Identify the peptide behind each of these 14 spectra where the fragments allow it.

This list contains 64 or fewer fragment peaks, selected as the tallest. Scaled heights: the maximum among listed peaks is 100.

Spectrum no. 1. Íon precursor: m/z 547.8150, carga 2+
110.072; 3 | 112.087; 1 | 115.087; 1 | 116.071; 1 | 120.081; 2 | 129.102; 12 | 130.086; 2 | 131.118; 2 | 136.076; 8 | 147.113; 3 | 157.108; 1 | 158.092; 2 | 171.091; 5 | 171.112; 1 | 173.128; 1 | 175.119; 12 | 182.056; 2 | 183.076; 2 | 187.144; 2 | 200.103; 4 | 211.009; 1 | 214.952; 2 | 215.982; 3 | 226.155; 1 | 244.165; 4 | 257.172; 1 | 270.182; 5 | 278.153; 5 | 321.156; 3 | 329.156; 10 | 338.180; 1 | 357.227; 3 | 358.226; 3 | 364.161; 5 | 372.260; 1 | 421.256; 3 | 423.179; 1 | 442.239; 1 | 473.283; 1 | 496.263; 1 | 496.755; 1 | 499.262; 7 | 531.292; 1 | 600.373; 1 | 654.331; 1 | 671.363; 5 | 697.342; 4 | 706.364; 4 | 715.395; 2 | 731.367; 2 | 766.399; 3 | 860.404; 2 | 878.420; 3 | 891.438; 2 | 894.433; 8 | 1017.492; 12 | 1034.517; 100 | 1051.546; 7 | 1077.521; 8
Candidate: LH[Oxidation]LDEVKPK
Est. probability: 0.40
Interpreted peaks: {"y1-H2O": 129.102, "y2": 244.165, "y1": 147.113, "Imm-H": 110.072, "y6": 715.395, "y1-NH3": 130.086, "y5": 600.373, "y2-H2O": 226.155, "y3": 372.260}

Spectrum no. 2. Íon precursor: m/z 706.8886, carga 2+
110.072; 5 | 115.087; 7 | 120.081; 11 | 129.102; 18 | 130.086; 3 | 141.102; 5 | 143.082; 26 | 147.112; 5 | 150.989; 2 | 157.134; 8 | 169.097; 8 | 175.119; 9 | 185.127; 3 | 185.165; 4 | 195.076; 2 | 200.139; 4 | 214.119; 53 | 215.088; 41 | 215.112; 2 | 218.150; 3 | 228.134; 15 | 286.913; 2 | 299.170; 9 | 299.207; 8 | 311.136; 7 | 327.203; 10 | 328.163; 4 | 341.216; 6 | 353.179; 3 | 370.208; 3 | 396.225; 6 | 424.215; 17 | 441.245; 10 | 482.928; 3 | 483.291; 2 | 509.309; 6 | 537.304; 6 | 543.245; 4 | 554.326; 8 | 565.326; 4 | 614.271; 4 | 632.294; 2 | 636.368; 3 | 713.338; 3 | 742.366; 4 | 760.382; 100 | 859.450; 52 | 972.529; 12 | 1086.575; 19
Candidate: AAALNIVPTS[Formyl]TGAAK
Est. probability: 0.35
Lower-ranked matches: AAALNIVPT[Formyl]STGAAK 0.25; AAALNIVPTST[Formyl]GAAK 0.25
Interpreted peaks for the leading candidate: {"y8": 760.382, "b3": 214.119, "y9": 859.450, "b2": 143.082, "y11": 1086.575, "y1-H2O": 129.102, "b5-NH3": 424.215, "int. LN": 228.134, "y10": 972.529, "b5": 441.245, "b4": 327.203, "int. ALN": 299.170, "a4": 299.207, "int. AL-CO": 157.134, "b6": 554.326, "a2": 115.087, "b6-NH3": 537.304, "int. LNI": 341.216, "y1": 147.112, "y2-H2O": 200.139, "y8-H2O": 742.366, "b7-NH3": 636.368, "int. AL": 185.127, "y2": 218.150, "int. AALN": 370.208, "y1-NH3": 130.086}

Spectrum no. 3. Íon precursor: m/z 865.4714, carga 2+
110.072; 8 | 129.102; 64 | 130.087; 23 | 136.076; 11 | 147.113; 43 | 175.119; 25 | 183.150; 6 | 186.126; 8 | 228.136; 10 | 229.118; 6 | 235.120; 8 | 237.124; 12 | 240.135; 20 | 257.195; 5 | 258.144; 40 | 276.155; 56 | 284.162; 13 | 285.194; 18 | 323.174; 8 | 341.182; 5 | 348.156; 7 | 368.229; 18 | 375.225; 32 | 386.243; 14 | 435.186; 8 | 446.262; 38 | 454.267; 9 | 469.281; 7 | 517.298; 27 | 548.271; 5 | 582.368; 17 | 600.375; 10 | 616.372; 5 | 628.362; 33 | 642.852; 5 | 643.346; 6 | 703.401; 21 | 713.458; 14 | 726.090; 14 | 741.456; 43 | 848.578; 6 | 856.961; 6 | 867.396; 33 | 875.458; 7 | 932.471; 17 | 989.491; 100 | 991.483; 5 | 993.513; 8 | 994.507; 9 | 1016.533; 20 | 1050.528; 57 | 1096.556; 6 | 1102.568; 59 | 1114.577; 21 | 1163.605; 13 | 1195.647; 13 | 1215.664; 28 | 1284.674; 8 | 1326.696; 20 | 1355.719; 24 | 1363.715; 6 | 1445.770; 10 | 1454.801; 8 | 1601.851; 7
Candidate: KGVTT[Formyl]IIGGGDSVAAVEK
Est. probability: 0.75
Interpreted peaks: {"y11": 989.491, "y1-H2O": 129.102, "y12": 1102.568, "y2": 276.155, "b7": 741.456, "y1": 147.113, "y2-H2O": 258.144, "y4": 446.262, "b6": 628.362, "y3": 375.225, "y13": 1215.664, "y5": 517.298, "b15": 1355.719, "y1-NH3": 130.087, "b12": 1114.577, "y7": 703.401, "y14-H2O": 1326.696, "b3": 285.194, "b4-H2O": 368.229, "y10": 932.471, "b4": 386.243, "a7": 713.458, "b13-H2O": 1195.647, "a6": 600.375, "int. IGG": 228.136, "y15": 1445.770, "b14": 1284.674, "b16": 1454.801, "b2": 186.126, "y17": 1601.851, "y9": 875.458, "int. VE": 229.118, "b12-H2O": 1096.556, "p-NH3²⁺": 856.961, "b14²⁺": 642.852, "y6": 616.372, "a3": 257.195}

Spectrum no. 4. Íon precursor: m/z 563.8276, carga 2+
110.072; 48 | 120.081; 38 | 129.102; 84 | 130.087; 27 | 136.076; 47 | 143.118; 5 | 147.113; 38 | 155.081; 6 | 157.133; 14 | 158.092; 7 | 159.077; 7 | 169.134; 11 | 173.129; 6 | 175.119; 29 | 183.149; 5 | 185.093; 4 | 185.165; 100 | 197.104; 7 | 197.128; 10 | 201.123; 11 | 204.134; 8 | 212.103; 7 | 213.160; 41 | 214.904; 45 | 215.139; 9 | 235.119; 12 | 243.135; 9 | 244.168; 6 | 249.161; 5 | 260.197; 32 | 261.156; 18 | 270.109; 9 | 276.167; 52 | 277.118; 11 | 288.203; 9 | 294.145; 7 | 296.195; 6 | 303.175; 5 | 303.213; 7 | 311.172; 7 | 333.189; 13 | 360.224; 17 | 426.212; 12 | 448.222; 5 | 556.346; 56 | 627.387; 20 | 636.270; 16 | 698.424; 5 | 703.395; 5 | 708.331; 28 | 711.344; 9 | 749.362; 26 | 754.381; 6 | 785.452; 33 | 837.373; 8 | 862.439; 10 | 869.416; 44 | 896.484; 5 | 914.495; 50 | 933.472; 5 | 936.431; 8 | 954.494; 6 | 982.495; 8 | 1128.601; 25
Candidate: VLESAAPVVGGK
Est. probability: 0.99
Chemical formula: C50H87N13O16
Share of listed intensity explained: 41%
Cleavages seen: 9 of 11
From protein: 23 kDa subunit of oxygen evolving system of photosystem II (LOC100827919, I1H3Y8)
Order taken from the database: V1-L2, P7-V8
Interpreted peaks: {"a2": 185.165, "y1-H2O": 129.102, "y6": 556.346, "y10": 914.495, "b2": 213.160, "y1": 147.113, "y9": 785.452, "y1-NH3": 130.087, "y7": 627.387, "y3": 261.156, "y4": 360.224, "y2": 204.134, "int. PVV": 296.195, "y10-H2O": 896.484, "y8": 698.424}

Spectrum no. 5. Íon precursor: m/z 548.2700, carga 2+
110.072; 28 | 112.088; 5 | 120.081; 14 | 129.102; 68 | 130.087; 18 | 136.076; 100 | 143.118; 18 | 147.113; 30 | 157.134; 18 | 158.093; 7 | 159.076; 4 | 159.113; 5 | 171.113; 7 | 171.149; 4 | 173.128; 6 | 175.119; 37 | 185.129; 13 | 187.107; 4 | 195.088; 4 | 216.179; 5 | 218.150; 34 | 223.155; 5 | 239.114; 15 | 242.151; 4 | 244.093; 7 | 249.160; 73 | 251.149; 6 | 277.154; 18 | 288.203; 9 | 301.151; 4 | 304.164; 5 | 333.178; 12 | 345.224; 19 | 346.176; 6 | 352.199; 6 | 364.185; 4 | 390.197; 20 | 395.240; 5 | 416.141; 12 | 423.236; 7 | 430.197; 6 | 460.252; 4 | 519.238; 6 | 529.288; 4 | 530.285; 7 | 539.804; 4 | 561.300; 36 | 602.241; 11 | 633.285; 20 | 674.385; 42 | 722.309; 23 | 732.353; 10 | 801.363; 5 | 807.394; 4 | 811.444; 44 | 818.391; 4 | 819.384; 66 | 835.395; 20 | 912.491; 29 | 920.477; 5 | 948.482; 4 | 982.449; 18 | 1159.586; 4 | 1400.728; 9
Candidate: IYSVNEGN[Deamidated]AK
Est. probability: 0.99
Chemical formula: C47H74N12O18
Share of listed intensity explained: 52%
Cleavages seen: 9 of 9
From protein: Fructose-1,6-bisphosphatase, cytosolic (LOC100821589, I1HTQ8)
Order taken from the database: none
Interpreted peaks: {"Imm-Y": 136.076, "a2": 249.160, "y1-H2O": 129.102, "y8": 819.384, "y2": 218.150, "y1": 147.113, "y6": 633.285, "y4": 390.197, "b2": 277.154, "y1-NH3": 130.087, "y9": 982.449, "int. NEGN[Deamidated]": 416.141, "y3": 333.178, "y7": 732.353, "int. NE": 244.093, "y5": 519.238, "b3-H2O": 346.176, "int. SVNE": 430.197, "int. SV-CO": 159.113, "b3": 364.185, "int. SVN": 301.151, "int. SV": 187.107}

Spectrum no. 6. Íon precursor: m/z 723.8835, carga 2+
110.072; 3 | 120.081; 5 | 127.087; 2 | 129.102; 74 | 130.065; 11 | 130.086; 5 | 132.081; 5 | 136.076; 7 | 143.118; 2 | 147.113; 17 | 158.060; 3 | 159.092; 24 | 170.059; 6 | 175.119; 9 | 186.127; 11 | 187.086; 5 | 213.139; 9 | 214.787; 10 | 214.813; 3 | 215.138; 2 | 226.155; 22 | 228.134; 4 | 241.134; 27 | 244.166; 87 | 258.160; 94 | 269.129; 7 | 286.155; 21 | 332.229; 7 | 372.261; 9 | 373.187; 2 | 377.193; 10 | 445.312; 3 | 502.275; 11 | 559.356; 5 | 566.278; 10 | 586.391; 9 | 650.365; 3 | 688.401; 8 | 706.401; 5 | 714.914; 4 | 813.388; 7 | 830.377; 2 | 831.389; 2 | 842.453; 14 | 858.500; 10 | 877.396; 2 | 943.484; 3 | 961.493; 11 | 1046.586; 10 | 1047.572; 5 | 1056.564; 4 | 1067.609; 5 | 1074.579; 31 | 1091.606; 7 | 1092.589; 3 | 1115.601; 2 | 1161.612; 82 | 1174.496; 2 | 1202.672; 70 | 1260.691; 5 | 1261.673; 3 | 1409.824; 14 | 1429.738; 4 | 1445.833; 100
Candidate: WVSS[Formyl]TGIENIGKK
Est. probability: 0.55
Lower-ranked matches: WVSST[Formyl]GIENIGKK 0.35
From protein: Ribulose bisphosphate carboxylase/oxygenase activase, chloroplastic (LOC100836073, I1IJ15)
Interpreted peaks for the leading candidate: {"a2": 258.160, "y11": 1161.612, "y1-H2O": 129.102, "y10": 1074.579, "Imm-W": 159.092, "b2": 286.155, "y1": 147.113, "y8": 858.500, "y6": 688.401, "y3": 332.229, "y5": 559.356, "y1-NH3": 130.086, "y10-H2O": 1056.564, "y4": 445.312, "b3": 373.187}

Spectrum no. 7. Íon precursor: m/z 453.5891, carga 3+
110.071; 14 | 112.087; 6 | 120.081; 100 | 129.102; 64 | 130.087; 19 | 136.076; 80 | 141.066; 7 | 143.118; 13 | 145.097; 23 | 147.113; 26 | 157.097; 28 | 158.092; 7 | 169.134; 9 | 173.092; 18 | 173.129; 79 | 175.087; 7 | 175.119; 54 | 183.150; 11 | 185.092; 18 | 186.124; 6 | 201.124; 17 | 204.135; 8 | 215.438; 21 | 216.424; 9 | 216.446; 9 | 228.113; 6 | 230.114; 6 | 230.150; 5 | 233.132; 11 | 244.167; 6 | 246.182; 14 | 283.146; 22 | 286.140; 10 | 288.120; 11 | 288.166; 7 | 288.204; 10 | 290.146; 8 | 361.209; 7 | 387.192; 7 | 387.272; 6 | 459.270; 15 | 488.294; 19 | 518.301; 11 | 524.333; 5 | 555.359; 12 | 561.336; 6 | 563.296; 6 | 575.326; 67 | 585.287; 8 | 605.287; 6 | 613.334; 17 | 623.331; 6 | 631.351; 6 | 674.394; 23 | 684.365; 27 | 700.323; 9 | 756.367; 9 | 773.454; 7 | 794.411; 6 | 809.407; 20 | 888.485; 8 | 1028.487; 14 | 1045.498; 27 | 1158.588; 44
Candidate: SPITADVVSGAGKR selected as M+1
Est. probability: 0.99
Chemical formula: C57H100N18O20
Share of listed intensity explained: 23%
Cleavages seen: 7 of 13
From protein: Peptidase S9 prolyl oligopeptidase catalytic domain-containing protein (LOC100823141, I1GZT3)
Order taken from the database: S1-P2, I3-A5, G10-K13
Interpreted peaks: {"y6": 575.326, "y1": 175.119, "a2": 157.097, "y7": 674.394, "y5": 488.294, "b2": 185.092, "int. TAD": 288.120, "int. ADV": 286.140, "b6": 585.287, "y9": 888.485, "y1-NH3": 158.092, "y6²⁺": 288.166, "Imm-R-NH3": 112.087}

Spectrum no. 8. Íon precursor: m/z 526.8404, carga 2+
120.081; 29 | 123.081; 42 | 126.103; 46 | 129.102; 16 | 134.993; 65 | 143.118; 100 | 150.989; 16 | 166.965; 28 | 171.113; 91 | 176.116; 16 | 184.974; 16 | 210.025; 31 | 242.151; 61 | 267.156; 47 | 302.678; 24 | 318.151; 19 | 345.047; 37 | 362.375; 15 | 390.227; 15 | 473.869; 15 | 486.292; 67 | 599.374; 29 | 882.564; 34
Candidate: AVALVLPQ[Deamidated]LK
Est. probability: 0.70
Interpreted peaks: {"a2": 143.118, "b2": 171.113, "y4": 486.292, "b3": 242.151, "y8": 882.564, "y5": 599.374, "y1-H2O": 129.102}

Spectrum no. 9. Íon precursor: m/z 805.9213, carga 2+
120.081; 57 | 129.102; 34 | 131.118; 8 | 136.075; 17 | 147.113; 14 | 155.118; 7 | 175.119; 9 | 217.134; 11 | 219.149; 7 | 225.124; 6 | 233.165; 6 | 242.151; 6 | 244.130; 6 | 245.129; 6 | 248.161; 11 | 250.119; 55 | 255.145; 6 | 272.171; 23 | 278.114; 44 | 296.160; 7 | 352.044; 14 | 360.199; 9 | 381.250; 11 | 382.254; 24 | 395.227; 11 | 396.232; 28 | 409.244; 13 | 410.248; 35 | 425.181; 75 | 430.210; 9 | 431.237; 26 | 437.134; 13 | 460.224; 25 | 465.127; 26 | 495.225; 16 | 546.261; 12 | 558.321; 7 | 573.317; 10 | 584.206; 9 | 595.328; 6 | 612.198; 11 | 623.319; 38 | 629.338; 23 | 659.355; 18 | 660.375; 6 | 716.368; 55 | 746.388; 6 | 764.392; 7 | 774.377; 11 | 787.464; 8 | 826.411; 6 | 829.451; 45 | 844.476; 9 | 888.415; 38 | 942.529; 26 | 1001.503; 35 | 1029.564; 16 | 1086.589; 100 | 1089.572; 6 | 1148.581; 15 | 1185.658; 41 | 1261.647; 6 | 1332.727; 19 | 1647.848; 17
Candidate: NYFVGSLLSGGGSVPR selected as M+1
Est. probability: 0.99
Chemical formula: C72H112N20O22
Share of listed intensity explained: 48%
Cleavages seen: 10 of 15
From protein: Beta-glucosidase (LOC100845030, A0A0Q3GQG2)
Order taken from the database: N1-Y2, G10-V14
Interpreted peaks: {"y12": 1086.589, "b3": 425.181, "Imm-F": 120.081, "a2": 250.119, "y8": 716.368, "y9": 829.451, "b2": 278.114, "y13": 1185.658, "y10": 942.529, "y2": 272.171, "y7": 629.338, "y14": 1332.727, "Imm-Y": 136.075, "y11": 1029.564, "y1": 175.119, "y2-NH3": 255.145, "int. VGS": 244.130}

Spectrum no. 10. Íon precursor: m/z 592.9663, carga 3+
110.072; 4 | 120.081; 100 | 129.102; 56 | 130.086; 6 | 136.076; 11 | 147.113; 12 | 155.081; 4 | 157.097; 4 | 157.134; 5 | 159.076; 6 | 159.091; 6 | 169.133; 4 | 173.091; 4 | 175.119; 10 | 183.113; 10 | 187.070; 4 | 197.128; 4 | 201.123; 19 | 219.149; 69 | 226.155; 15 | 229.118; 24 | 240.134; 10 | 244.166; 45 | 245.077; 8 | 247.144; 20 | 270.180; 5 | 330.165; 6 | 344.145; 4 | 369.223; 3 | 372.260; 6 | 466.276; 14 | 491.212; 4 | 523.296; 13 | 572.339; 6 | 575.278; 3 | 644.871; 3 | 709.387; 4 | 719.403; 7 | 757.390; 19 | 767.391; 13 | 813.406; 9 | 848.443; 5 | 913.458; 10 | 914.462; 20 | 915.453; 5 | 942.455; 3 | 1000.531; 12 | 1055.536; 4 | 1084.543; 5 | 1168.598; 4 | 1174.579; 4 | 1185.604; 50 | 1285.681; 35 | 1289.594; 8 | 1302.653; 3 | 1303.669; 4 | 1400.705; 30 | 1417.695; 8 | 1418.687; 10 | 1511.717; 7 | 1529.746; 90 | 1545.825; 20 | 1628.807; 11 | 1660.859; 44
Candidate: FVEDVWSRPGGGGGISR selected as M+1
Est. probability: 0.50
Interpreted peaks: {"Imm-F": 120.081, "y15": 1529.746, "a2": 219.149, "y13": 1285.681, "y14": 1400.705, "int. VE": 229.118, "b2": 247.144, "int. IS": 201.123, "y9": 757.390, "y11": 1000.531, "y16": 1628.807, "int. IS-H2O": 183.113, "y1": 175.119, "int. ED": 245.077, "y15-H2O": 1511.717, "Imm-W": 159.091, "int. PG": 155.081, "int. VED": 344.145, "y12-H2O": 1168.598, "b4": 491.212}

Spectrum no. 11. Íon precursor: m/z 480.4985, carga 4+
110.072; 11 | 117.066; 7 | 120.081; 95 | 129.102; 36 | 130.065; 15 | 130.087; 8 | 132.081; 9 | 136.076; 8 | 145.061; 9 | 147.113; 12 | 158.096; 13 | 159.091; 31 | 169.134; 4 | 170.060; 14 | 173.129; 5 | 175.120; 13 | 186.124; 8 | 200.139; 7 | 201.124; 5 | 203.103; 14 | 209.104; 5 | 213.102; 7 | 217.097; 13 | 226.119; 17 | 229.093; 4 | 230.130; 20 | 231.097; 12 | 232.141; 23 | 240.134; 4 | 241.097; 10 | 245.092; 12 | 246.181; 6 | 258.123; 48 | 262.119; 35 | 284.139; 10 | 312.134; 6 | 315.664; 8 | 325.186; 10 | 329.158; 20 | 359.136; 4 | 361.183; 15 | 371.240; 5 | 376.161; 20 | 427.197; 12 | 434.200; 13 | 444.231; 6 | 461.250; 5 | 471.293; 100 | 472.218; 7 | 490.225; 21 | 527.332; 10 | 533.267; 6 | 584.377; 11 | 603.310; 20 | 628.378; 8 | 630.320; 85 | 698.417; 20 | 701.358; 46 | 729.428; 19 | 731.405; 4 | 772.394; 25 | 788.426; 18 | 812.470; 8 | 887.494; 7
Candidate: SGGDHIHAGTVVGKLEGER
Est. probability: 0.90
Chemical formula: C80H131N27O28
Share of listed intensity explained: 12%
Cleavages seen: 8 of 18
Order taken from the database: S1-G2, G3-V11, G17-E18
Interpreted peaks: {"y4": 490.225, "y5": 603.310, "y7": 788.426, "y3": 361.183, "y1": 175.120, "Imm-H": 110.072, "b2": 145.061, "y8": 887.494, "y4-H2O": 472.218, "a2": 117.066, "y6": 731.405}

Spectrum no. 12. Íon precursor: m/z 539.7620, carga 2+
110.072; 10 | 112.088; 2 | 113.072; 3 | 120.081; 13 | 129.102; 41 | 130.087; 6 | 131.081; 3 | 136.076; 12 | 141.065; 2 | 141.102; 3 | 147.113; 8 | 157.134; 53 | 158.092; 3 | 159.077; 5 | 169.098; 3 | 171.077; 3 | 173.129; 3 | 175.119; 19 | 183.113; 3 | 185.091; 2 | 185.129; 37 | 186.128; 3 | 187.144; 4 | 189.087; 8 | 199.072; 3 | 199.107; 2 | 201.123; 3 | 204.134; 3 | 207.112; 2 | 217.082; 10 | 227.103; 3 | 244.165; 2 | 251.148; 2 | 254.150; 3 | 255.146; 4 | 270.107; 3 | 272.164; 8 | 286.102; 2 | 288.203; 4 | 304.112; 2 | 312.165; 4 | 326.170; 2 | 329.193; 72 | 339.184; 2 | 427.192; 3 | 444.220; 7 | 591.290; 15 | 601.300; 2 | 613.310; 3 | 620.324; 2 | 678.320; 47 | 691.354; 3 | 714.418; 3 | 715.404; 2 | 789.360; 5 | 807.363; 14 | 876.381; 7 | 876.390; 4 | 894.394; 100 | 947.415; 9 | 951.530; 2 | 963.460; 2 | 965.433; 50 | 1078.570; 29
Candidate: IASESFDGPR
Est. probability: 0.99
Chemical formula: C46H71N13O17
Share of listed intensity explained: 72%
Cleavages seen: 8 of 9
From protein: Uncharacterized protein (LOC100827723, I1IQE0)
Order taken from the database: G8-P9
Interpreted peaks: {"y8": 894.394, "y3": 329.193, "a2": 157.134, "y9": 965.433, "y6": 678.320, "b2": 185.129, "y1": 175.119, "y5": 591.290, "Imm-F": 120.081, "int. SE": 217.082, "y9-H2O": 947.415, "int. SE-CO": 189.087, "b3": 272.164, "y4": 444.220, "y8-H2O": 876.381, "int. AS": 159.077, "y7-H2O": 789.360, "y3-NH3": 312.165, "y2-NH3": 255.146, "int. SE-H2O": 199.072, "b3-H2O": 254.150, "int. DGP": 270.107, "y4-NH3": 427.192, "y1-NH3": 158.092, "int. AS-CO": 131.081, "Imm-R-NH3": 112.088, "int. SES-H2O": 286.102, "int. AS-H2O": 141.065, "a3": 244.165, "int. SES": 304.112}

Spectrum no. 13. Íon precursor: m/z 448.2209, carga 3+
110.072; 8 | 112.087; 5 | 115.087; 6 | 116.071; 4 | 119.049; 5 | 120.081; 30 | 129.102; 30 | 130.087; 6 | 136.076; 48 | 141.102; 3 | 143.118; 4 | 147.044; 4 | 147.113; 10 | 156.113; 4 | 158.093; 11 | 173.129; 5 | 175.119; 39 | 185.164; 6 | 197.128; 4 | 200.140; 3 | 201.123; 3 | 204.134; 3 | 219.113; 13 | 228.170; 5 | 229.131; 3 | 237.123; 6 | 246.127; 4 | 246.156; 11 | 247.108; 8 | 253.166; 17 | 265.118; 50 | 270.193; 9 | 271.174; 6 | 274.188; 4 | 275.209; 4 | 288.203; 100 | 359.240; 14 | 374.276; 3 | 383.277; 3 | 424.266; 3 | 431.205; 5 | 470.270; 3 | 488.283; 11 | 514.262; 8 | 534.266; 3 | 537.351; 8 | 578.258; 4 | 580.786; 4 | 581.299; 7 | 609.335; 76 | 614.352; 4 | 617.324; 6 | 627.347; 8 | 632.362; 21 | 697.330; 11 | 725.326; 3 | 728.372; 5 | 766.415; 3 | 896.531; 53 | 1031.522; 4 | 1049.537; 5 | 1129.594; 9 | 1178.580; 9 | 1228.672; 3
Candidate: YEREFEELAR selected as M+1
Est. probability: 0.99
Chemical formula: C59H88N16O20
Share of listed intensity explained: 36%
Cleavages seen: 8 of 9
From protein: Caffeic acid O-methyltransferase (LOC100838607, I1I1F5)
Order taken from the database: R3-E4
Interpreted peaks: {"a2": 265.118, "Imm-Y": 136.076, "y1": 175.119, "Imm-F": 120.081, "y3": 359.240, "y4": 488.283, "y1-NH3": 158.093, "a5": 697.330, "y2": 246.156, "y9": 1178.580, "y5": 617.324, "Imm-R-NH3": 112.087, "y8": 1049.537, "b3-H2O": 431.205, "y9-H2O²⁺": 580.786, "b4": 578.258, "y8-H2O": 1031.522, "y2-NH3": 229.131, "y4-H2O": 470.270, "b5": 725.326}

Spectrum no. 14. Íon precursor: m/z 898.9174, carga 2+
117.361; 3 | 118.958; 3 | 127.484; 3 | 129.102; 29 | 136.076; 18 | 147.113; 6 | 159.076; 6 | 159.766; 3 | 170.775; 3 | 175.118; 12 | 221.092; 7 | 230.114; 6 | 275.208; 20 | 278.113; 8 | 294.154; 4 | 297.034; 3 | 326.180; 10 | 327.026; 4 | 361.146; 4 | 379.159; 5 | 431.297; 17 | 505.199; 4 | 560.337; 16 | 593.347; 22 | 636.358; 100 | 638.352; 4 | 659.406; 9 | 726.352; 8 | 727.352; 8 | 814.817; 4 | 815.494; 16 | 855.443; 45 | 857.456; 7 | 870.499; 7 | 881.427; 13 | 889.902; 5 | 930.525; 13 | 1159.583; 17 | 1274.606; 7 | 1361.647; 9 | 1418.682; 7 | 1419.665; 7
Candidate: YGGTGSDGGDDGVVEGVKK
Est. probability: 0.99
Chemical formula: C74H117N21O31
Share of listed intensity explained: 43%
Cleavages seen: 13 of 18
From protein: Uncharacterized protein (LOC100827723, I1IQE0)
Order taken from the database: Y1-G2, G8-D10, G12-V13, G16-V17
Interpreted peaks: {"y1-H2O": 129.102, "y2": 275.208, "Imm-Y": 136.076, "y4": 431.297, "y12": 1159.583, "y5": 560.337, "y8": 815.494, "y9": 930.525, "y6": 659.406, "y14": 1361.647, "b3": 278.113, "y13": 1274.606, "y15": 1418.682, "b2": 221.092, "y1": 147.113, "b4": 379.159, "p-H2O²⁺": 889.902, "b4-H2O": 361.146, "b6-H2O": 505.199}

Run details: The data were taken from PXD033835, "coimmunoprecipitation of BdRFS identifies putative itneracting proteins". The biological material was derived from Brachypodium distachyon. The study looks for proteins that interact with the Brachypodium distachyon Regulator of Stress and Flowering protein (BdRFS) in healthy leaf tissue. An N-terminally His-SUMO-tagged BdRFS, truncated by its first 45 residues to make it soluble, was used as bait for co-immunoprecipitation, and the eluted proteins were identified by LC-MS/MS. Cleaved with trypsin. Recorded on Q Exactive HF. The peak lists were processed by MaxQuant, which moves fragments of known charge to their 1+ m/z.